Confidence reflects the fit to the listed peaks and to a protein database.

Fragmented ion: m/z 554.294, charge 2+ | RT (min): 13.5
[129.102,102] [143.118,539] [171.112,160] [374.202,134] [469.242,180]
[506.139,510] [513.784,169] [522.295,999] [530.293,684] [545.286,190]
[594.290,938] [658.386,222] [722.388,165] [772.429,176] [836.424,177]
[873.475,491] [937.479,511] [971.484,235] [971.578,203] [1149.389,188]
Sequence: GLTNKGVGSM(ox)K, good, 90%
Chemical formula: C45H82N14O16S; Calculated monoisotopic mass: 1106.5754 Da; Share of listed intensity explained: 81%; Cleavages seen: 4 of 10; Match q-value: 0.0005; From protein: Ribosomal protein L15 (SS50377_12440, V6M2H6); Neutral mass: 1106.573 Da
Explained peaks:
m/z 129.102: y1-H2O
m/z 143.118: a2
m/z 171.112: b2
m/z 374.202: y4-CH4SO
m/z 469.242: y9(2+)
m/z 522.295: parent-CH4SO(2+)
m/z 530.293: y6-CH4SO
m/z 545.286: parent-H2O(2+)
m/z 594.290: y6
m/z 658.386: y7-CH4SO
m/z 722.388: y7
m/z 772.429: y8-CH4SO
m/z 836.424: y8
m/z 873.475: y9-CH4SO
m/z 937.479: y9

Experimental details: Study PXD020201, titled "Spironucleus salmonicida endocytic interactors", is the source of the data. Sampled organism(s): Spironucleus salmonicida. Native anti-HA co-immunoprecipitation from wild-type and HA-CHC transgenic S. salmonicida trophozoites without cross-linking; SDS-PAGE, Instant blue staining, in-gel trypsin digestion; label-free LC-MS/MS on Orbitrap Fusion Lumos; Scaffold spectral-count filtering. Protein cleavage by trypsin. Note that the instrument was Orbitrap Fusion Lumos.